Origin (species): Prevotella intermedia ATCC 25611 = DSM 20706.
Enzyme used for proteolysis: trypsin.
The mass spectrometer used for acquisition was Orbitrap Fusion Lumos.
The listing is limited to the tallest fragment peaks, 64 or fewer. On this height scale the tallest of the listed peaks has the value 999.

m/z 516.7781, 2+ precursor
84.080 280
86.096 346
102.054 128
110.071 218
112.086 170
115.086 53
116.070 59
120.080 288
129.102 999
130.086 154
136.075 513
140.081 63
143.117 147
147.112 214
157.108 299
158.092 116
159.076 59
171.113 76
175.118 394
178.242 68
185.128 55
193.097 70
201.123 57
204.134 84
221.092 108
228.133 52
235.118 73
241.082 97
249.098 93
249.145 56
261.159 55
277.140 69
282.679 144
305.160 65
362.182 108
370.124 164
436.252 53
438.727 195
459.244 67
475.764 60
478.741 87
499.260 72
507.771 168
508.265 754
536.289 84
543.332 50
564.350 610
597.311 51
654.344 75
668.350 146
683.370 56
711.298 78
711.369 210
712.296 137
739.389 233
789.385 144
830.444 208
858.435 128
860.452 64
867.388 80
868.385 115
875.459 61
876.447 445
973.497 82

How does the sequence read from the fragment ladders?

At charge 2+, a precursor m/z of 516.7781 gives a neutral mass of 1031.542 Da.

y ladder, starting at 19.018 for water plus a proton, read from the C-terminus:
y1 175.118: +156.100 = R
y 597.311: +422.193 = a gap, not read here
y 668.350: +71.039 = A
y 739.389: +71.039 = A
y 876.447: +137.058 = H
Last y ion to whole peptide (MH+): 156.10 = R

The b-ion series, read from the N-terminus, with a start of 1.007 (one proton):
b 654.344: +653.337 = a gap, not read here
b 711.369: +57.025 = G
b 858.435: +147.066 = F
Beyond the last b ion, up to the whole peptide (MH+, less water): 156.10 = R

Given the precursor mass, the b ion at 654.344 and the y ion at 597.311 break bonds that are 218.10 apart: a mass that would fit A + F

That gives RHAA[218.10]GFR; these steps do not settle the rest.

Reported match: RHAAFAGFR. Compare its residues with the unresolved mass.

The gap of 218.10 is FA, calculated 218.106.
The whole peptide comes to 1031.541 Da, against 1031.542 measured.

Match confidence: near certain
What each peak is: 508.27 (prec-17^2), 876.45 (y8), 175.12 (y1), 157.11 (y1-18), 120.08 (imm(F)), 739.39 (y7), 110.07 (imm(H)), 711.37 (b7), 830.44 (a8), 438.73 (y8^2), 112.09 (imm(R-17)), 507.77 (prec-18^2), 668.35 (y6), 858.44 (b8), 158.09 (y1-17), 362.18 (y3-17), 654.34 (b6), 277.14 (b2-17), 305.16 (y2-17), 683.37 (a7), 597.31 (y5)